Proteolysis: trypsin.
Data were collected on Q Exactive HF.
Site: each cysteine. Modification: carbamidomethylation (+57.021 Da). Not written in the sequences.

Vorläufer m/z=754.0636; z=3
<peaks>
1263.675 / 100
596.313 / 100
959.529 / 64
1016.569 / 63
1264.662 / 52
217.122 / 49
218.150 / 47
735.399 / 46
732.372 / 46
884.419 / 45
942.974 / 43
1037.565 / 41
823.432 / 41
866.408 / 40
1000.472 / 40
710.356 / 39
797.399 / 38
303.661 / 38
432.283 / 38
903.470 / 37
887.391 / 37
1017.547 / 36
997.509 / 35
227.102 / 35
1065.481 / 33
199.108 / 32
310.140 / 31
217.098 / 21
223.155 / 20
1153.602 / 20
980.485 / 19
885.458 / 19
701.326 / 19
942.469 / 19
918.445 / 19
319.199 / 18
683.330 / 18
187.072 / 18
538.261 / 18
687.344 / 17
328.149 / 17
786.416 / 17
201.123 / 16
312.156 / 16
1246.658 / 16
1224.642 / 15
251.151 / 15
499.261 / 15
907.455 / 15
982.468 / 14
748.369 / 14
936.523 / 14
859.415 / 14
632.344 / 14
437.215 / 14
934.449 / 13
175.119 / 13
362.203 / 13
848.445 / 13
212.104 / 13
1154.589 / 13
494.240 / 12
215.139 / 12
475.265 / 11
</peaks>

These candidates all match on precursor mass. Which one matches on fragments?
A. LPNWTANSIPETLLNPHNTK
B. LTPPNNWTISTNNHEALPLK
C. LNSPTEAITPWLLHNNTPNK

LPNWTANSIPETLLNPHNTK, labeled A. How many b and y ions does each candidate match? 12 for A, 1 for B and 1 for C.

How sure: 0.99
Peak labels:
- y3, 362.203
- y4, 499.261
- y5, 596.313
- y6, 710.356
- y7, 823.432
- y8, 936.523
- y9, 1037.565
- y11, 1263.675
- y11++, 632.344
- b7, 797.399
- b8, 884.419
- b9, 997.509
- y11-NH3, 1246.658
- b4-NH3, 494.240
- b8-H2O, 866.408
- b9-NH3, 980.485
- PET-H2O internal, 310.140
- PET internal, 328.149